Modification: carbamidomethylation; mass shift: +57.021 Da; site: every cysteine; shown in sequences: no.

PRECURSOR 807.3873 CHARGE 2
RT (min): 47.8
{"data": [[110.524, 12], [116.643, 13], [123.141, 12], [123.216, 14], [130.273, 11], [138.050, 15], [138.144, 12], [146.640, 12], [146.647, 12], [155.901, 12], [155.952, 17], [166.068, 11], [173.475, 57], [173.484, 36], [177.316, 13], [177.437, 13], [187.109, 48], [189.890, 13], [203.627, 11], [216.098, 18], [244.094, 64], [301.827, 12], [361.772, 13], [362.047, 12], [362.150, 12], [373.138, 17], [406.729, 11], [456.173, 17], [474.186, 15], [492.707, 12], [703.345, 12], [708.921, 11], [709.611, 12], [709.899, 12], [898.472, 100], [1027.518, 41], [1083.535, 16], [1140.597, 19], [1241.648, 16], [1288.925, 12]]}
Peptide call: NEETLEPVQYYTK
Probability correct: 0.90
Modified residues: none | Molecular formula: C72H108N16O26 | Calculated monoisotopic mass: 1612.7621 Da | Bonds covered: 5 of 12 | Protein: Uracil phosphoribosyltransferase (upp, Q72DA4) | Location: 104-116 | Protein's organism: Nitratidesulfovibrio vulgaris | Order not fixed by the main ion series: N1-E2, P7-K13
Ions assigned: y7 898.47, b2 244.09, y8 1027.52, y9 1140.60, a2 216.10, b3 373.14, b4-H2O 456.17, y10 1241.65, b4 474.19

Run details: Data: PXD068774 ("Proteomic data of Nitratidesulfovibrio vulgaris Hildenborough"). Species sampled: Nitratidesulfovibrio vulgaris str. Hildenborough. Sample conditions: strain: Hildenborough DSM 644; material: whole cell pellet; treatment: no sulfamethoxazole; dose: 0 µM; medium: hydrogen, acetate, sulfate; time: day 31, late stationary phase; extract: tryptic digest of crude extract. Digestion of the proteins employed trypsin. Data were collected with HCD fragmentation on Orbitrap Fusion.